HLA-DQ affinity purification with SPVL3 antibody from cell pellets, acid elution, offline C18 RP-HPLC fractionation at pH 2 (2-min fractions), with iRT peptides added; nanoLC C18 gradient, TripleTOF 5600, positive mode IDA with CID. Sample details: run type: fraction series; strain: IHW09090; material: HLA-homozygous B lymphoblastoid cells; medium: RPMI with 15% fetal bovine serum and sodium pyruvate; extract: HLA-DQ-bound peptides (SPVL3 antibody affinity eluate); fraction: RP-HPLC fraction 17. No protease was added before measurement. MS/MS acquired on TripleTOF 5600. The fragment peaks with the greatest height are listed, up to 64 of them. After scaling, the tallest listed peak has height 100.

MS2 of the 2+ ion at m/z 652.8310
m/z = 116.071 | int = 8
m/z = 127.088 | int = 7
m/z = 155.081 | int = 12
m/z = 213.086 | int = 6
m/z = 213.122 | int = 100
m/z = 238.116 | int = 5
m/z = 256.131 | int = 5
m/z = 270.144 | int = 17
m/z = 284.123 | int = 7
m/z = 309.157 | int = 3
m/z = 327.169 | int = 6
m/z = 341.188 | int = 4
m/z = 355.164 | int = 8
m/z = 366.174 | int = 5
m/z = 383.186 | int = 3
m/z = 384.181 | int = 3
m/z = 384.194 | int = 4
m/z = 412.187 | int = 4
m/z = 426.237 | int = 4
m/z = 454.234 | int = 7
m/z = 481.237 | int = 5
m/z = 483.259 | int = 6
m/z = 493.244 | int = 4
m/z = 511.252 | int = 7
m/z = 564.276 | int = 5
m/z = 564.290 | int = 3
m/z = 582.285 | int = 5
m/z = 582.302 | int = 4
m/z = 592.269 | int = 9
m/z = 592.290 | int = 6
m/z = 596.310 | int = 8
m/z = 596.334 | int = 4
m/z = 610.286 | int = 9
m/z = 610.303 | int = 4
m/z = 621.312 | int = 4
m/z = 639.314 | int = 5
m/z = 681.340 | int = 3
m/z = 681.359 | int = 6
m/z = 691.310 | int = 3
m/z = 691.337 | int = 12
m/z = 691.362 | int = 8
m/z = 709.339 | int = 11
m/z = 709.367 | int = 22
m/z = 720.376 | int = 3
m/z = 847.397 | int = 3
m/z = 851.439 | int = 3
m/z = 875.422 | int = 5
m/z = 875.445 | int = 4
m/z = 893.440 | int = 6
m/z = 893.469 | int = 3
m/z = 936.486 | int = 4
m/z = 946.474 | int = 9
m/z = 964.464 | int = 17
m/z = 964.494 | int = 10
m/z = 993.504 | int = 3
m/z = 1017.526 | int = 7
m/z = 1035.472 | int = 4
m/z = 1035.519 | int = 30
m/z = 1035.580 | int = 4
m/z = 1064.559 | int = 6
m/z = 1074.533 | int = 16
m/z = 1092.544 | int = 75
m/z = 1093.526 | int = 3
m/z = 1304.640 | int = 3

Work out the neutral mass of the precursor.
Mass (neutral) 1303.647 Da, computed as (m/z − 1.00728) × 2.

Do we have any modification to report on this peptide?
No modification to report.

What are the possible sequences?
1) VPDAAGPTPSAAGPP | 0.98

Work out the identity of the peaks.
116.071 -> y1+, 127.088 -> int. GP-CO, 155.081 -> int. GP, 213.086 -> int. PD, 213.122 -> y2+, 256.131 -> int. GPT, 270.144 -> y3+, 284.123 -> int. PDA, 327.169 -> int. AGPT, 341.188 -> y4+, 355.164 -> int. PDAA, 383.186 -> b4+, 412.187 -> int. PDAAG, 426.237 -> a5+, 454.234 -> b5+, 481.237 -> y6-H2O+, 483.259 -> a6+, 493.244 -> b6-H2O+, 511.252 -> b6+, 596.310 -> y7+, 681.359 -> a8+, 691.337 -> b8-H2O+, 709.339 -> b8+, 851.439 -> y10+, 875.422 -> b10-H2O+, 893.440 -> b10+, 936.486 -> a11+, 946.474 -> b11-H2O+, 964.464 -> b11+, 993.504 -> y12+, 1035.519 -> b12+, 1074.533 -> b13-H2O+, 1092.544 -> b13+

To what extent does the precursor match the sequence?
Theory gives m/z 652.8277; the error is then +5.1 ppm.

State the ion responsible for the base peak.
mz=213.122; ion=y2+; description=the last 2 residues (PP), charge 1+

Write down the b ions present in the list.
b4, b5, b6, b8, b10, b11, b12 and b13.

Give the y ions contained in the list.
y1, y2, y3, y4, y7, y10 and y12.